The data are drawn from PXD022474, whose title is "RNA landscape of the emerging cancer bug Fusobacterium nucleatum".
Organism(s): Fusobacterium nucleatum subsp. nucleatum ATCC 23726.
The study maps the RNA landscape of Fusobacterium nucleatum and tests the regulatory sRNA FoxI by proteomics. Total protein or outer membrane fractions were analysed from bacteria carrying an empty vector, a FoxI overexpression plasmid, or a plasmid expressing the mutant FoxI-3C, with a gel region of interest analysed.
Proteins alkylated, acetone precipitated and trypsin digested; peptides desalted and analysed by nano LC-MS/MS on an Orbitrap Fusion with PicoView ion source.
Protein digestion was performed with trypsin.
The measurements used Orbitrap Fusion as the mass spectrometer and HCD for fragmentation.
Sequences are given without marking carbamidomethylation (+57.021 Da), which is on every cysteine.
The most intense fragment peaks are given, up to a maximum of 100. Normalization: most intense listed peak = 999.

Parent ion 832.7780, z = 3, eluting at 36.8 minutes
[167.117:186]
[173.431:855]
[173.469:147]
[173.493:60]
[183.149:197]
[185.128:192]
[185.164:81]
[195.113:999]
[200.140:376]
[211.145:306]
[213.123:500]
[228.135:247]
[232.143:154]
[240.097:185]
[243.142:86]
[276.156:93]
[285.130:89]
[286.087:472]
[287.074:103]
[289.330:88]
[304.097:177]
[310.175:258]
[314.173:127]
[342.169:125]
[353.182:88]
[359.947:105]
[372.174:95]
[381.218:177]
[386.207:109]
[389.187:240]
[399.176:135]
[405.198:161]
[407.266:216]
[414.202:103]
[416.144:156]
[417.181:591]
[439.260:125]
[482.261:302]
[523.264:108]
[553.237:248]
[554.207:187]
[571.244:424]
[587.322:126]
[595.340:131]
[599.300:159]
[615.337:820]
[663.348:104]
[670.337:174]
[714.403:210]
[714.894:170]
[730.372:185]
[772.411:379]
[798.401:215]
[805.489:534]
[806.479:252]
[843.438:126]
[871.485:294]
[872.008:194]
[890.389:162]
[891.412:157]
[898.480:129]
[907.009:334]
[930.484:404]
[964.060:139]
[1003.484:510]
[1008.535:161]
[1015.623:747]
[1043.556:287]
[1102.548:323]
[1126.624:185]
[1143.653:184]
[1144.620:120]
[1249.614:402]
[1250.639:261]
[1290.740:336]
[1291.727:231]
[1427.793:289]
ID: (ac)-LGENDIATNVHFQPLPLLTAYK, 0.80
Assignments: 195.113 = b2-H2O; 1015.623 = y9; 805.489 = y7; 213.123 = b2; 571.244 = b5; 1290.740 = y11; 907.009 = y16^2; 482.261 = y4; 871.485 = y15^2; 1427.793 = y12; 310.175 = y2; 714.403 = y12^2; 185.128 = a2; 554.207 = b5-NH3; 381.218 = y3; 416.144 = int(GEND); 595.340 = y5; 898.480 = y16-NH3^2; 314.173 = a3; 342.169 = b3